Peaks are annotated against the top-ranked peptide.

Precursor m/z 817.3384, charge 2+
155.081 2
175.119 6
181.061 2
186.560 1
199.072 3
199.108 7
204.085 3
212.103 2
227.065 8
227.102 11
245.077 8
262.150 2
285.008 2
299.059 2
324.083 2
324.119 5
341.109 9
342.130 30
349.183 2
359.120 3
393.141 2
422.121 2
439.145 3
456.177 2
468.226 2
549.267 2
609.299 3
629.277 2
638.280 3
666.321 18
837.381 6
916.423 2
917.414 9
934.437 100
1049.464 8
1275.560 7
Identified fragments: 175.119 = y1 +R | 262.150 = y2 +S | 349.183 = y3 +S | 609.299 = y5 +PY | 666.321 = y6 +G | 837.381 = y8 +GN | 934.437 = y9 +P | 1049.464 = y10 +D | 1275.560 = y12 +PE | 638.280 = y12++ | 245.077 = b2 +ED | 359.120 = b3 +N | 456.177 = b4 +P | 916.423 = y9-H2O | 917.414 = y9-NH3 | 629.277 = y12-H2O++ | 227.065 = b2-H2O | 341.109 = b3-H2O | 439.145 = b4-NH3 | 155.081 = int. PG | 199.108 = int. PE-CO | 212.103 = int. NP | 227.102 = int. PE | 324.119 = int. PED-H2O | 342.130 = int. PED
Proposed sequence: EDNPEDPGNGPYSSR
ID confidence: confident
PTMs: none; Precursor error: -1.8 ppm; Cleavages seen: 11 of 14; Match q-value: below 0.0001; Protein match: Glucose-6-phosphate exchanger SLC37A2 (SLC37A2, F6R0U5)

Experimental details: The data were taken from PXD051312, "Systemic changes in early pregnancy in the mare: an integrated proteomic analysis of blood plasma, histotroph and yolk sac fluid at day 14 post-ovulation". Derived from Equus caballus. Digest: trypsin. Method used for fragmentation: HCD.